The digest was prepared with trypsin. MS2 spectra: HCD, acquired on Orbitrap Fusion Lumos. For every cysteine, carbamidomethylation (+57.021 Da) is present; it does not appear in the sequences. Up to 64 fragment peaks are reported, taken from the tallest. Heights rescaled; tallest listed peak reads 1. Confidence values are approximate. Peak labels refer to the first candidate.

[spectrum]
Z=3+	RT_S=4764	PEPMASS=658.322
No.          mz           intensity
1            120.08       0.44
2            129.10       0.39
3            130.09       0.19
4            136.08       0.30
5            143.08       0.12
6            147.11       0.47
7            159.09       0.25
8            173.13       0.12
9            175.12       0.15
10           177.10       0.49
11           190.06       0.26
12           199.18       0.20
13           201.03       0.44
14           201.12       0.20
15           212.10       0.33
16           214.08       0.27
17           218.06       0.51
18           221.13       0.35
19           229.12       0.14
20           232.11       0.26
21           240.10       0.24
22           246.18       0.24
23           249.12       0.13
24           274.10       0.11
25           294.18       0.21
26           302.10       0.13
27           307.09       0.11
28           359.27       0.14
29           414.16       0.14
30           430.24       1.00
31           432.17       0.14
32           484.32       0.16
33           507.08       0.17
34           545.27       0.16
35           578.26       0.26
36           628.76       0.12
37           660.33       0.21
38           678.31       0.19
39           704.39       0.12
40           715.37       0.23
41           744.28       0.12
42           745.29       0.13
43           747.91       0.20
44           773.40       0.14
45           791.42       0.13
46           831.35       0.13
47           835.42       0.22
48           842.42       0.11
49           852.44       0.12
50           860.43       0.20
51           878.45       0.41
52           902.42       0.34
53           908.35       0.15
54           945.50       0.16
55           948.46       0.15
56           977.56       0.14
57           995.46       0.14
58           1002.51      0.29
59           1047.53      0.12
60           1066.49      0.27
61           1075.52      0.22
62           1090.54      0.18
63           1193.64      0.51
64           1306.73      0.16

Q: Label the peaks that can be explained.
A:
m/z 147.11: y1 +K
m/z 246.18: y2 +V
m/z 359.27: y3 +I
m/z 977.56: y8
m/z 1193.64: y10 +SE
m/z 1306.73: y11 +I
m/z 704.39: y12^2 +T
m/z 747.91: y13^2 +S
m/z 791.42: y14^2 +S
m/z 878.45: y16^2 +SS
m/z 218.06: b2 +GC
m/z 129.10: y1-H2O
m/z 130.09: y1-NH3
m/z 190.06: a2
m/z 120.08: immonium F

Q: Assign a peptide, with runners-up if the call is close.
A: GCSSSSTISEDKFLDIVK (confident)

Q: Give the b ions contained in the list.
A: b2.

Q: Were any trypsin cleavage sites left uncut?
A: Uncut after K12; total 1.

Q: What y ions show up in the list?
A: y1, y2, y3, y8, y10, y11, y12, y13, y14 and y16.

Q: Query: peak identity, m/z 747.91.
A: That peak, m/z 747.91, is y13^2: the last 13 residues (STISEDKFLDIVK), charge 2+.